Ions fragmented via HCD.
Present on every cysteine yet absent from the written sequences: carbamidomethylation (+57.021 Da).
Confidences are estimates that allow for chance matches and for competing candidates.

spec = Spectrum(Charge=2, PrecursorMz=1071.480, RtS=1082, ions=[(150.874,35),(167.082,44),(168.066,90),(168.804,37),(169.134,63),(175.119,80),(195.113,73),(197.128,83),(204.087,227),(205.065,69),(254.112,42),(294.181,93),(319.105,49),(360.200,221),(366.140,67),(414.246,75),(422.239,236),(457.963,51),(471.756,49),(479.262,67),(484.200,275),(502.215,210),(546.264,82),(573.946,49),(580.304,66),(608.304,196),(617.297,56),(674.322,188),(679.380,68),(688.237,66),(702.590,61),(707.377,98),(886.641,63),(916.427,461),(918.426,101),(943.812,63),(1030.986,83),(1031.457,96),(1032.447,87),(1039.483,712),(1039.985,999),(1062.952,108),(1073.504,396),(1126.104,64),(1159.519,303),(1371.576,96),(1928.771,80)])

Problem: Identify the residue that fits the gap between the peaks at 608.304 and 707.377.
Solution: Gap: 99.073 | Match: valine (V) | Residue mass: 99.068

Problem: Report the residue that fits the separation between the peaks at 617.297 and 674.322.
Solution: For a gap of 57.025, the match is glycine (G), with residue mass 57.021.

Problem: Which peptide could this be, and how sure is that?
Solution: {"PPVQGEVM(+15.99)EGADNQGAGEQGR": "almost certain, 99%"}

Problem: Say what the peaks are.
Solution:
175.119 y1
195.113 b2
294.181 b3
360.200 y3
422.239 b4
479.262 b5
546.264 y5
608.304 b6
617.297 y6
674.322 y7
679.380 a7
707.377 b7
916.427 y9
1031.457 y10
1039.483 parent-CH4SO++
1039.985 parent-CH4SO++ isotope
1062.952 parent-NH3++
1159.519 y12

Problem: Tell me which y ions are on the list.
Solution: y1, y3, y5, y6, y7, y9, y10 and y12.